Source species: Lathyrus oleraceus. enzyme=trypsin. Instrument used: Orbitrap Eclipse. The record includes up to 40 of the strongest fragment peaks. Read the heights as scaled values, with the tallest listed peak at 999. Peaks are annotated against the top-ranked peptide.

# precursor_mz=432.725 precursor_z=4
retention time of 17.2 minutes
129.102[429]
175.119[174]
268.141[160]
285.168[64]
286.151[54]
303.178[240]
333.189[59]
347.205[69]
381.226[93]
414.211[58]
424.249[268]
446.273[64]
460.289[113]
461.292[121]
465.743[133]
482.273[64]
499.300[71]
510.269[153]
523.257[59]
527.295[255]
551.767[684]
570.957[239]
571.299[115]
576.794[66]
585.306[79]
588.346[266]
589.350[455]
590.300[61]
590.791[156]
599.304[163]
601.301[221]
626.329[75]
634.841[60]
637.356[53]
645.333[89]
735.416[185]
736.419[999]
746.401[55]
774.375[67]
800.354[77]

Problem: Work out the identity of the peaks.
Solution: y10^2 551.767, b4 527.295, y2 303.178, y11^2 601.301, y1 175.119, b11^2 599.304, b2-17 268.141, b11-17^2 590.791, b4-17 510.269, y8^2 465.743, b3-17 381.226, y6 645.333, a4 499.300, y7 774.375, b2 285.168, b11-18^2 590.300, b6-18^2 333.189, y9^2 523.257, y3-18 414.211, y2-17 286.151

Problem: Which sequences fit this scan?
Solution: QRLEVGDREGGVEQR
Probability correct: 99%
Probably mixed in: KFQLATR [z=2] - y3 347.205, y4 460.289, y5 588.346, y6 735.416